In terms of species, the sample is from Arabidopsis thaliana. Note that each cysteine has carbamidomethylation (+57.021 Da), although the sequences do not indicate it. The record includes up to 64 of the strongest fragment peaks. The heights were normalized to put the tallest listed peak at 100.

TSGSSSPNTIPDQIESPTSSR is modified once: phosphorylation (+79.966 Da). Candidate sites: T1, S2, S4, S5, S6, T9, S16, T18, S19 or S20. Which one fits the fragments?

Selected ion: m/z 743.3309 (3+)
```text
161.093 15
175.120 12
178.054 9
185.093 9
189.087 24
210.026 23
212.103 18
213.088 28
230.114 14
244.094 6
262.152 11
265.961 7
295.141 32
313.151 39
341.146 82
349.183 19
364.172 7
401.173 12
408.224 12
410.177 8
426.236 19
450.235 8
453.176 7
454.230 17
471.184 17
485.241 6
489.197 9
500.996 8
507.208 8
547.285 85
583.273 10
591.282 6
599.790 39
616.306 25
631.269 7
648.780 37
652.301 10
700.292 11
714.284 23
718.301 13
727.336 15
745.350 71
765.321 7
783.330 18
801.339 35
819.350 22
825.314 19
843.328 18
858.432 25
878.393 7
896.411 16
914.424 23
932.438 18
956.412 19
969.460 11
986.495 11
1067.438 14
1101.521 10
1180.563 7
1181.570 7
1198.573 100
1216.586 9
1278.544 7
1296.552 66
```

Position of the modification: S16. Written out: TSGSSSPNTIPDQIES[Phospho]PTSSR. Supporting ion data: y4 at 450.235 and y5 at 547.285. Fit: S16, not T18. Supporting ion data: y3 at 349.183, y4 at 450.235 and y5 at 547.285. Fit: S16, not S19. Checked against y2 at 262.152, y3 at 349.183 and y5 at 547.285: S16 fits, no fit for S20.

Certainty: 99%
Peak annotations:
| m/z | ion |
|---|---|
| 161.093 | a2 |
| 175.120 | y1 |
| 185.093 | internal-SP |
| 189.087 | b2 |
| 212.103 | internal-PN |
| 213.088 | internal-PD |
| 244.094 | internal-DQ |
| 262.152 | y2 |
| 295.141 | internal-PNT-H2O |
| 313.151 | internal-PNT |
| 341.146 | internal-PDQ |
| 349.183 | y3 |
| 426.236 | internal-PNTI |
| 450.235 | y4 |
| 454.230 | internal-IPDQ |
| 489.197 | b6-H2O |
| 507.208 | b6 |
| 547.285 | y5 |
| 583.273 | internal-PDQIE |
| 599.790 | y11-H3PO4^2 |
| 616.306 | y6-H3PO4 |
| 648.780 | y11^2 |
| 700.292 | b8-H2O |
| 714.284 | y6 |
| 718.301 | b8 |
| 745.350 | y7-H3PO4 |
| 801.339 | b9-H2O |
| 819.350 | b9 |
| 825.314 | y7-H2O |
| 843.328 | y7 |
| 858.432 | y8-H3PO4 |
| 914.424 | b10-H2O |
| 932.438 | b10 |
| 956.412 | y8 |
| 986.495 | y9-H3PO4 |
| 1067.438 | y9-NH3 |
| 1101.521 | y10-H3PO4 |
| 1198.573 | y11-H3PO4 |
| 1278.544 | y11-H2O |
| 1296.552 | y11 |